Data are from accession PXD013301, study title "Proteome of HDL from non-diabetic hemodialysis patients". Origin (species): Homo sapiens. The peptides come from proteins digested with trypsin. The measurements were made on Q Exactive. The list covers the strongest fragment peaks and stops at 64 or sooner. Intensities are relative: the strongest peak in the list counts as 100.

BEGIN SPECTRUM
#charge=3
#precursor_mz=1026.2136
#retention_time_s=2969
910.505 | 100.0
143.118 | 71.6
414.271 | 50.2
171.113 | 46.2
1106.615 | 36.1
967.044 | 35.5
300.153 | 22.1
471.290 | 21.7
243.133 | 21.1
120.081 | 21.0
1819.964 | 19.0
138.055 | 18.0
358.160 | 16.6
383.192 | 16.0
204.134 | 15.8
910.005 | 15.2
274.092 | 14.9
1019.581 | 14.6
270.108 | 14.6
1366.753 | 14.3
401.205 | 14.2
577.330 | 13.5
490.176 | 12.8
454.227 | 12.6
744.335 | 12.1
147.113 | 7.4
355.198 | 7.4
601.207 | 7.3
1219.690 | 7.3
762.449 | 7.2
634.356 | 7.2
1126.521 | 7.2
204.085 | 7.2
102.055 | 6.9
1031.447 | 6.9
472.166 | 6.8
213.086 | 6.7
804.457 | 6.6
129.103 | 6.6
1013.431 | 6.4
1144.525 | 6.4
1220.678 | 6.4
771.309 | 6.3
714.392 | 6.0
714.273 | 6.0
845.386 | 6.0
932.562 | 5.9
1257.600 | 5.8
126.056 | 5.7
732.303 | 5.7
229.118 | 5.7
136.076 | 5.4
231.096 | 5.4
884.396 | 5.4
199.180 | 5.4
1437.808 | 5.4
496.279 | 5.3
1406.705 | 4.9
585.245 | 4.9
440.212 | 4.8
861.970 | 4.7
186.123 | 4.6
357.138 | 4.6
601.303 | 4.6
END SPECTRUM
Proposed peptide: GIETGSEDLEILPNGLAFISSGLK[+58.0055]YPGIK (confidence 35%)
Explained peaks:
ion	m/z
y1+	147.113
y4+	414.271
y5+	577.330
y11+	1220.678
y16++	861.970
y17+	1819.964
y17++	910.505
y18++	967.044
b2+	171.113
b3+	300.153
b4+	401.205
b10+	1031.447
b11+	1144.525
b12+	1257.600
y1-H2O+	129.103
b4-H2O+	383.192
b5-H2O+	440.212
b8-H2O+	771.309
b9-H2O+	884.396
b10-H2O+	1013.431
b11-H2O+	1126.521
a2+	143.118
int. ET-H2O	213.086
int. DL	229.118
int. ET	231.096
int. IE	243.133
int. EDL	358.160
imm. E	102.055
imm. F	120.081
imm. Y	136.076